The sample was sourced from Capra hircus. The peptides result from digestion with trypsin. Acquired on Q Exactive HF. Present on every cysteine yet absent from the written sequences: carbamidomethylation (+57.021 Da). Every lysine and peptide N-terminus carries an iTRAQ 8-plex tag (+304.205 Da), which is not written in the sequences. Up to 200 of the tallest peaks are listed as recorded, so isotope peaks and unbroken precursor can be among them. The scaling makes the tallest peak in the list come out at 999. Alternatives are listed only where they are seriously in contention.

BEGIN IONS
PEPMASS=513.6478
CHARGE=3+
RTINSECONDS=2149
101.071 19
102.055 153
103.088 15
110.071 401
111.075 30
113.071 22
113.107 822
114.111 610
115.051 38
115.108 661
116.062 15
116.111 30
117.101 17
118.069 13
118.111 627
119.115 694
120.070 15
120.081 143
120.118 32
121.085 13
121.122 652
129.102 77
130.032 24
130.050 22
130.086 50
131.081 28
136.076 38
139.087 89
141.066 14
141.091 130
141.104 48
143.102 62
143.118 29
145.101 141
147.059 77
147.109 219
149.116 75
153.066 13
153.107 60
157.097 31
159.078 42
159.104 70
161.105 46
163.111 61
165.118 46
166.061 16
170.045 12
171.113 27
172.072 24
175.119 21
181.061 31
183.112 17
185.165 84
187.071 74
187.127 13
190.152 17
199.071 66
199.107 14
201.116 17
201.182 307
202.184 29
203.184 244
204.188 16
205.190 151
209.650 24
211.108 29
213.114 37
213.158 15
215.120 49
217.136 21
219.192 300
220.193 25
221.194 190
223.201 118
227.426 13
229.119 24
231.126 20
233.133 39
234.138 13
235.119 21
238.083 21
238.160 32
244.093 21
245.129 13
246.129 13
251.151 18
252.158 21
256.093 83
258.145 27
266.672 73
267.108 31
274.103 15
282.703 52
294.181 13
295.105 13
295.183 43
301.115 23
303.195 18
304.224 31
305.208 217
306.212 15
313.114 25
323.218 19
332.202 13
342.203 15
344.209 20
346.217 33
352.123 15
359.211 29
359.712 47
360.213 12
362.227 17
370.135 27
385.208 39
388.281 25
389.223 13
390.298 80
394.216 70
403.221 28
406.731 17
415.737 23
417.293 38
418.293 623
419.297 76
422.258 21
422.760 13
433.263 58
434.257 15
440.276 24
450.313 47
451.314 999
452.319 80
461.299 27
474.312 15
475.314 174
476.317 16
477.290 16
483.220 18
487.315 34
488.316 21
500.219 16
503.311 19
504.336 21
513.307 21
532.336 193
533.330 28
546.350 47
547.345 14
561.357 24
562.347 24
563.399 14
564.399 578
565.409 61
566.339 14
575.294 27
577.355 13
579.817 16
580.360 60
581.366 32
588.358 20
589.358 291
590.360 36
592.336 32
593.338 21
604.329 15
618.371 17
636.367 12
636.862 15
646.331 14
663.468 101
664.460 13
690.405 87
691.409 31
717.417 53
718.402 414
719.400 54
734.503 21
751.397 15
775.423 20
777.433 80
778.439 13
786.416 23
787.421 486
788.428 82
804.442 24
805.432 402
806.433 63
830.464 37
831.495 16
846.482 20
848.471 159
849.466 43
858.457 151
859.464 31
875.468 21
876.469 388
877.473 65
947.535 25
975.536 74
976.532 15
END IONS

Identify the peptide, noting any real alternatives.
LGGGESAVLK
Match confidence: 0.99

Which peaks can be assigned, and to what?
y1+	451.314
y2+	564.399
y2++	282.703
y3+	663.468
y4+	734.503
b1+	418.293
b2+	475.314
b3+	532.336
b4+	589.358
b5+	718.402
b6+	805.432
b7+	876.469
b8+	975.536
b6-H2O+	787.421
b7-H2O+	858.457
a1+	390.298
a5+	690.405
a6+	777.433
a7+	848.471
a8+	947.535
GG internal	115.051
AV-CO internal	143.118
AV internal	171.113
GGG internal	172.072
VL-CO internal	185.165
GE internal	187.071
VL internal	213.158
GGE internal	244.093
GES-H2O internal	256.093
SAV internal	258.145
GES internal	274.103
GGGE internal	301.115
Imm-E	102.055
tag ion	305.208
reporter ion	113.107
reporter ion	114.111
reporter ion	115.108
reporter ion	116.111
reporter ion	118.111
reporter ion	119.115
reporter ion	120.118
reporter ion	121.122
tag ion M+1	306.212
b1+ M+1	419.297
y1+ M+1	452.319
b2+ M+1	476.317
b4+ M+1	590.360
a5+ M+1	691.409
b5+ M+1	719.400
a6+ M+1	778.439
b6-H2O+ M+1	788.428
b6+ M+1	806.433
b7-H2O+ M+1	859.464
b7+ M+1	877.473
b8+ M+1	976.532

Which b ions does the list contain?
b1, b2, b3, b4, b5, b6, b7 and b8.

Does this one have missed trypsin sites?
The peptide contains none.

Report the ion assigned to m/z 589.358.
The annotation at m/z 589.358 is b4+, which stands for the first 4 residues (LGGG), charge 1+.